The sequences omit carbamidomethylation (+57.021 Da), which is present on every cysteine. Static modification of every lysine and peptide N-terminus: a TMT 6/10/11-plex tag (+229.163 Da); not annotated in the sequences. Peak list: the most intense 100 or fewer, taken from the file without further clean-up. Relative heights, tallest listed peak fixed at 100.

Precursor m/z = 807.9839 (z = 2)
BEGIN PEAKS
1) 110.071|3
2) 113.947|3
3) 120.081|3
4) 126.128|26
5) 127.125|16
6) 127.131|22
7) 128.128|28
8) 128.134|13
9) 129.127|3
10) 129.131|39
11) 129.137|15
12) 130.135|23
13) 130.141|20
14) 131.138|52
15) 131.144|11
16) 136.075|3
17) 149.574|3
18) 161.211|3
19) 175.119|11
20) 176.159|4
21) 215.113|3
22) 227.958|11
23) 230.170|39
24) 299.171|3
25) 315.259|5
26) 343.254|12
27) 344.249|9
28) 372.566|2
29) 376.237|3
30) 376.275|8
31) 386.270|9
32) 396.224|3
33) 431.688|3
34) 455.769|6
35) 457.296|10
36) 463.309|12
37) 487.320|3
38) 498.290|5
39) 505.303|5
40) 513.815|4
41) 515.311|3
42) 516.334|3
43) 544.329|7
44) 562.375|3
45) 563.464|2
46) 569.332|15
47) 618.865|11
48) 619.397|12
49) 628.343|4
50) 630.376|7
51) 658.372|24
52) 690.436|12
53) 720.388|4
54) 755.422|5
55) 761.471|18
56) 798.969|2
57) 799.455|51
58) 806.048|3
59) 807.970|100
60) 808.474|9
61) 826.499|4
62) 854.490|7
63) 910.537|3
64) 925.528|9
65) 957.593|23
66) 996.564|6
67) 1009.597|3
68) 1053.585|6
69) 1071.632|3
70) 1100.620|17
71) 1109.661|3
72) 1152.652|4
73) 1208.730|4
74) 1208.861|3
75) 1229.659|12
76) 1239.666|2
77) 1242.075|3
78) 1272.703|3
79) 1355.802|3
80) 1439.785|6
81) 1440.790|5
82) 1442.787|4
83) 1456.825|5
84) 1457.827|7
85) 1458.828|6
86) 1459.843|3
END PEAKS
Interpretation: LNSNPVAAGVSK [0.99]
Modified residues: only the fixed ones
Calculated mass: 1613.9507 Da
Share of listed intensity explained: 58%
Cleavages seen: 11 of 11
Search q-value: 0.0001
Neutral mass: 1613.953 Da
Ions assigned: 126.128 [tag reporter], 127.125 [tag reporter], 127.131 [tag reporter], 128.128 [tag reporter], 128.134 [tag reporter], 129.127 [tag reporter], 129.131 [tag reporter], 129.137 [tag reporter], 130.135 [tag reporter], 130.141 [tag reporter], 131.138 [tag reporter], 131.144 [tag reporter], 230.170 [tag ion], 299.171 [internal-VAAG], 315.259 [a1], 343.254 [b1], 376.275 [y1], 396.224 [internal-PVAAG], 457.296 [b2], 463.309 [y2], 516.334 [a3], 544.329 [b3], 562.375 [y3], 619.397 [y4], 628.343 [y11-NH3++], 630.376 [a4], 658.372 [b4], 690.436 [y5], 755.422 [b5], 761.471 [y6], 798.969 [precursor-H2O++], 826.499 [a6], 854.490 [b6], 925.528 [b7], 957.593 [y8], 996.564 [b8], 1053.585 [b9], 1071.632 [y9], 1152.652 [b10], 1272.703 [y11]

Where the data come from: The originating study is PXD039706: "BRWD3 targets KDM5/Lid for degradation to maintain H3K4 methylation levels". The biological material was derived from Drosophila melanogaster. Conditions of this sample: material: embryos; time: 18-24 h after egg laying; extract: anti-HA immunoprecipitation; mixed conditions: BRWD3-HA IP and Oregon-R control IP, 3 replicates each. Proteins were proteolysed with trypsin. Data were collected with HCD fragmentation on Orbitrap Fusion.